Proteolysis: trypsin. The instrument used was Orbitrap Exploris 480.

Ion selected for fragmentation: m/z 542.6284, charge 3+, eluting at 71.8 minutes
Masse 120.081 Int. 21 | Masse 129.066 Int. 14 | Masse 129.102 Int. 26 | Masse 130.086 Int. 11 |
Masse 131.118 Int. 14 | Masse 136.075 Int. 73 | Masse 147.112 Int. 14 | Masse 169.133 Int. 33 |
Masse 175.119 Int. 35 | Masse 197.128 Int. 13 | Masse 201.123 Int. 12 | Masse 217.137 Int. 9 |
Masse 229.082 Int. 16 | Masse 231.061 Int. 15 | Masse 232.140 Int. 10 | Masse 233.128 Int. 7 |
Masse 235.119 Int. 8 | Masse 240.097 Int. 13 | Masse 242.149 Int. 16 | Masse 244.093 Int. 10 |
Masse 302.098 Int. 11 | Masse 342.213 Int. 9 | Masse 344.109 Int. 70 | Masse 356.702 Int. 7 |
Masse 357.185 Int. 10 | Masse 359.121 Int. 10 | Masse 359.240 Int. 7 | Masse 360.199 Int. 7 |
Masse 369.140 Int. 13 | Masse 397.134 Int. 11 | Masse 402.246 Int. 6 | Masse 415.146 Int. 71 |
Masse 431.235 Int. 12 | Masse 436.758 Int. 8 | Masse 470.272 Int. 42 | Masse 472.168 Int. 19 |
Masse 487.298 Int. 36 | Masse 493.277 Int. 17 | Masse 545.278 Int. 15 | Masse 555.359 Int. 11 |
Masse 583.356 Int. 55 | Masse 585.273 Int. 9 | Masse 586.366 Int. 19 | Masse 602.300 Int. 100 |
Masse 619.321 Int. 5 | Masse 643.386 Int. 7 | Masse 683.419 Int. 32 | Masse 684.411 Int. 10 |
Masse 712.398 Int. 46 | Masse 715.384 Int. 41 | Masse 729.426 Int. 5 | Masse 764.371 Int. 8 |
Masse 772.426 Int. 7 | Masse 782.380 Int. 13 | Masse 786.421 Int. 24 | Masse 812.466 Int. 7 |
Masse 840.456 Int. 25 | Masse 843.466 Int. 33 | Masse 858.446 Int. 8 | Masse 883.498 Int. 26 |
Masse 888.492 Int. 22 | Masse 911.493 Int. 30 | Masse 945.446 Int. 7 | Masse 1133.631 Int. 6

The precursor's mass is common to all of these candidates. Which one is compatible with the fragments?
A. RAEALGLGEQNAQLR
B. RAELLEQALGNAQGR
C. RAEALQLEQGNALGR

Which one? B, RAELLEQALGNAQGR.

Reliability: very high
Annotation:
- 175.12: y1
- 232.14: y2
- 242.15: int ALG
- 356.70: b6^2
- 357.19: b3
- 360.20: y3
- 431.24: y4
- 470.27: b4
- 545.28: y5
- 555.36: a5
- 583.36: b5
- 585.27: y6-NH3
- 602.30: y6
- 712.40: b6
- 715.38: y7
- 786.42: y8
- 812.47: a7
- 840.46: b7
- 883.50: a8
- 911.49: b8